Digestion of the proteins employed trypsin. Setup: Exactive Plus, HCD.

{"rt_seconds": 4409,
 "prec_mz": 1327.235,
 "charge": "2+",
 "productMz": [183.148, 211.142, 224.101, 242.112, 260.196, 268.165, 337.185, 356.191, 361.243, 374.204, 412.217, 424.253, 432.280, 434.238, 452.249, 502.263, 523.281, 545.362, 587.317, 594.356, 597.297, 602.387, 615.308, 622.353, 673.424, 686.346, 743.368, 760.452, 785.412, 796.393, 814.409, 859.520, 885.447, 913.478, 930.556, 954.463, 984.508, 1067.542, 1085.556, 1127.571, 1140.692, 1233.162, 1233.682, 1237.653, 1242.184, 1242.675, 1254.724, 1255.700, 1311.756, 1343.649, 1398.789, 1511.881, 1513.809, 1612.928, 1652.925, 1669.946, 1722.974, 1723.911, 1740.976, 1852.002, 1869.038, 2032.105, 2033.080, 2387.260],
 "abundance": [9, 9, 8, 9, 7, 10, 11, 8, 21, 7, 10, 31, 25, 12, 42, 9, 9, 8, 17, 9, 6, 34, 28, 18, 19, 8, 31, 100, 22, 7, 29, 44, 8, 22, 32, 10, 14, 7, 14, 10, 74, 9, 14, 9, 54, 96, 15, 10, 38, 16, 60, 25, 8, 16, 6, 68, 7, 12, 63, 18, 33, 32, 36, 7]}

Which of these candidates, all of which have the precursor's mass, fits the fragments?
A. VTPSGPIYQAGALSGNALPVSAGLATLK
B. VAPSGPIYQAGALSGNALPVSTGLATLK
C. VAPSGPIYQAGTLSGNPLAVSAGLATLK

C, sequence VAPSGPIYQAGTLSGNPLAVSAGLATLK. Matched b and y ions by option: 13 for A, 17 for B and 27 for C.

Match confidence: 0.99
Marked peaks: 183.148 (internal PI-CO), 211.142 (internal PI), 224.101 (internal PSG-H2O), 242.112 (internal PSG), 260.196 (y2), 268.165 (b3), 337.185 (b4-H2O), 361.243 (y3), 374.204 (internal PIY), 412.217 (b5), 432.280 (y4), 452.249 (internal PSGPI), 502.263 (internal PIYQ), 545.362 (y5), 594.356 (a7), 602.387 (y6), 615.308 (internal PSGPIY), 622.353 (b7), 673.424 (y7), 760.452 (y8), 785.412 (b8), 859.520 (y9), 913.478 (b9), 930.556 (y10), 984.508 (b10), 1140.692 (y12), 1233.162 (y26-H2O++), 1237.653 (b13-H2O), 1242.184 (y26++), 1254.724 (y13), 1311.756 (y14), 1398.789 (y15), 1511.881 (y16), 1612.928 (y17), 1652.925 (y18-NH3), 1669.946 (y18), 1722.974 (y19-H2O), 1723.911 (b18), 1740.976 (y19), 1852.002 (y20-NH3), 1869.038 (y20), 2032.105 (y21)